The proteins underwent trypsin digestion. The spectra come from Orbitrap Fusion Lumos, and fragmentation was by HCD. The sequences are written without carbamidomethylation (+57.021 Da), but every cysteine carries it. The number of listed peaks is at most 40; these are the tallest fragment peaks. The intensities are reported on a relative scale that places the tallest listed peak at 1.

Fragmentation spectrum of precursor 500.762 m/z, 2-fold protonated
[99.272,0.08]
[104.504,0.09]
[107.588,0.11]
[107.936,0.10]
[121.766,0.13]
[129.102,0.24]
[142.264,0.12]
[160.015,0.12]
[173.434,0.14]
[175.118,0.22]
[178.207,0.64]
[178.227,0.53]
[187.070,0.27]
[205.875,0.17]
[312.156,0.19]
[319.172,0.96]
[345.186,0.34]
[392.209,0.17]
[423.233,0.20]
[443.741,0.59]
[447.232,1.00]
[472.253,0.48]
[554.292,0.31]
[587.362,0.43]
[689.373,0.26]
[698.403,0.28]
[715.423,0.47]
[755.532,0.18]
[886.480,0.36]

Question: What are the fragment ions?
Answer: 175.118: y1 +R, 319.172: y3 +GS, 447.232: y4 +Q, 689.373: y5 +K(gg), 345.186: y5++, 312.156: b3 +(pyro)-QSL, 554.292: b4 +K(gg)

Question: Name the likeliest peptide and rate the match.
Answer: (pyro)-QSLK(gg)QGSR [0.99]

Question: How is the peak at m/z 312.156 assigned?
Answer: The ion b3 gives the peak at m/z 312.156; it corresponds to the first 3 residues (QSL), charge 1+.

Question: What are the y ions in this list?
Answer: y1, y3, y4 and y5.

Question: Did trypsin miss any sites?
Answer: No.